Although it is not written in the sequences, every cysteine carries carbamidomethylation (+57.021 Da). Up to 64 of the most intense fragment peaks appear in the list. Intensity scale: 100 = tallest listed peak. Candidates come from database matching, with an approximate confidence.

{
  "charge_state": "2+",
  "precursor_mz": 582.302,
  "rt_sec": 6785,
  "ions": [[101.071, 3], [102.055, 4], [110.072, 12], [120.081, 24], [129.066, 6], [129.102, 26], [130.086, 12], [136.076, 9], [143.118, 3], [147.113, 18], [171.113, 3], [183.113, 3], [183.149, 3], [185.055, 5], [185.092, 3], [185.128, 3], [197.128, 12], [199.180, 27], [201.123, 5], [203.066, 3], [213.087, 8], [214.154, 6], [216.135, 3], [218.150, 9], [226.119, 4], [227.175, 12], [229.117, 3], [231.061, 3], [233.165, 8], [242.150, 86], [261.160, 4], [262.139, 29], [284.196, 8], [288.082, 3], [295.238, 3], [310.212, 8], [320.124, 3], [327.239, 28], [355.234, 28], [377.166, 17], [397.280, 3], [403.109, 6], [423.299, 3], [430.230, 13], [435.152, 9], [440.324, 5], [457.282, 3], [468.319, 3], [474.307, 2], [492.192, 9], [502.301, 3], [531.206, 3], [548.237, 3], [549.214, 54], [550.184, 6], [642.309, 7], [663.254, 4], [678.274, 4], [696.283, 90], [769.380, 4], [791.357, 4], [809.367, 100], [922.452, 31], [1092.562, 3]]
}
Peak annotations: 147.113 (y1 +K); 262.139 (y2 +D); 377.166 (y3 +D); 492.192 (y4 +N[+0.9840]); 549.214 (y5 +G); 696.283 (y6 +F); 809.367 (y7 +L); 922.452 (y8 +I); 1092.562 (y10 +GL); 129.066 (b2 +AG); 242.150 (b3 +L); 355.234 (b4 +I); 468.319 (b5 +L); 129.102 (y1-H2O); 130.086 (y1-NH3); 531.206 (y5-H2O); 678.274 (y6-H2O); 791.357 (y7-H2O); 101.071 (a2); 214.154 (a3); 327.239 (a4); 440.324 (a5); 143.118 (internal GL-CO); 171.113 (internal GL); 199.180 (internal LI-CO); 203.066 (internal N[+0.9840]D-CO); 227.175 (internal LI); 231.061 (internal N[+0.9840]D); 233.165 (internal LF-CO); 261.160 (internal LF); 284.196 (internal GLI); 288.082 (internal GN[+0.9840]D); 320.124 (internal FGN[+0.9840]); 397.280 (internal GLIL); 403.109 (internal GN[+0.9840]DD); 435.152 (internal FGN[+0.9840]D); 120.081 (imm F)
Putative peptide: AGLILFGN[+0.9840]DDK, probability 99%
Modified residues: deamidation on N8
Calculated mass: 1162.5870 Da
Share of listed intensity explained: 83%
Cleavages seen: 10 of 10
Organism: Homo sapiens
Measured neutral mass: 1162.589 Da
Order not fixed by the main ion series: none

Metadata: Sample species: Homo sapiens. Recorded for this sample: method: Q Exactive, LC-MS/MS. Protease: trypsin. Acquired with HCD fragmentation.